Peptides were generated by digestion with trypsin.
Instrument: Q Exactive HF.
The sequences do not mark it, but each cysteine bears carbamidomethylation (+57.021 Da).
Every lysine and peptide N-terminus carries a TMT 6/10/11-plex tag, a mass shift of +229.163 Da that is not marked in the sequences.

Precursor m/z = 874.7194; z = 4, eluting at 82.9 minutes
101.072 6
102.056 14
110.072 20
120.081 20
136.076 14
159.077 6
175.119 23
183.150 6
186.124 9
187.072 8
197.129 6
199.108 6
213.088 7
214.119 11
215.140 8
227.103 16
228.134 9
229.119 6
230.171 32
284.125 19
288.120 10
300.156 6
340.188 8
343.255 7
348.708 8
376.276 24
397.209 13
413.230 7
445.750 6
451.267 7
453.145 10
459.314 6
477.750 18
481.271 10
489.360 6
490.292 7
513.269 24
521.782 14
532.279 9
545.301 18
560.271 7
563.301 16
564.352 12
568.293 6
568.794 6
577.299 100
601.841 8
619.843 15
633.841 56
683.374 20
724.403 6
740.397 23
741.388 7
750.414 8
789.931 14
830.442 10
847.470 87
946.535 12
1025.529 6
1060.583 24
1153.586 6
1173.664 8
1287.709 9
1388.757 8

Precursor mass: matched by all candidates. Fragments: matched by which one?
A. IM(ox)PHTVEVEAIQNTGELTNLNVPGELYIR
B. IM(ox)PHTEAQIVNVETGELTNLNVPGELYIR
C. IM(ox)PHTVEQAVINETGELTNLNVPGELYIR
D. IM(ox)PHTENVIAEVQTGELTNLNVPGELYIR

B, which is IM(ox)PHTEAQIVNVETGELTNLNVPGELYIR. b and y ion matches: 14 for A, 23 for B, 15 for C and 15 for D.

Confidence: 99%
Fragment annotation:
mz,ion
101.072,immonium Q
102.056,immonium E
110.072,immonium H
136.076,immonium Y
159.077,int. TG
175.119,y1+
186.124,int. VN-CO
187.072,int. GE
197.129,int. VP
214.119,int. VN
215.140,int. LT
228.134,int. NL
229.119,int. VE
230.171,tag ion
284.125,int. PGE
288.120,int. ETG
300.156,int. GEL
343.255,b1+
397.209,int. PGEL
413.230,b5++
451.267,y3+
477.750,b6++
490.292,b2+
513.269,b7++
560.271,int. PGELY
564.352,y4+
568.293,b8-H2O++
568.794,b8-H2O++ iso1
577.299,b8++
633.841,b9++
683.374,b10++
724.403,b4+
740.397,b11++
750.414,y6+
789.931,b12++
830.442,y7-NH3+
847.470,y7+
946.535,y8+
1025.529,b7+
1060.583,y9+
1153.586,b8+
1173.664,y10+
1287.709,y11+
1388.757,y12+